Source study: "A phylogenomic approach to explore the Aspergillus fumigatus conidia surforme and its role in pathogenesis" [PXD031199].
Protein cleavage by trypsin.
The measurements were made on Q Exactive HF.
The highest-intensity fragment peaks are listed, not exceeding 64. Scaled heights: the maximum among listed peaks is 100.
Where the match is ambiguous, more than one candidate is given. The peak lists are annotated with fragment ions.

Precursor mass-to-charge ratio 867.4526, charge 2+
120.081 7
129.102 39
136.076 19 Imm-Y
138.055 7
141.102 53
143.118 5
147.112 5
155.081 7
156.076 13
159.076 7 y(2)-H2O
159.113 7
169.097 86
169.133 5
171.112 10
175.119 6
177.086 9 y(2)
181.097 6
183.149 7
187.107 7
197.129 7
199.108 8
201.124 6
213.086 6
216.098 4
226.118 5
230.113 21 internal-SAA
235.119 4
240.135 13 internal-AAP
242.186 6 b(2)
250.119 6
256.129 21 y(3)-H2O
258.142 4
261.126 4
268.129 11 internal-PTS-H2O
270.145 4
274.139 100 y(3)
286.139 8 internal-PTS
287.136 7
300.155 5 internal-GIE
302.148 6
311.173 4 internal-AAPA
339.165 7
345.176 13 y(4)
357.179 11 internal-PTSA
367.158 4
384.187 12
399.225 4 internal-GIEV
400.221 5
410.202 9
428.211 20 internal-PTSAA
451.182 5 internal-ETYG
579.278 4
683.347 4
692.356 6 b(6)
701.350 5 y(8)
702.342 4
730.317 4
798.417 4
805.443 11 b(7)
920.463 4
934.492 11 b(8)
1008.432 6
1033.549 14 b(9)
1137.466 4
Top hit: LKETYGIEVPTSAAPAS
P(correct): 99%
Modifications: none; Elemental formula: C77H124N18O27; Precursor error: +1.3 ppm; Matched intensity: 44%; Bond coverage: 8 of 16; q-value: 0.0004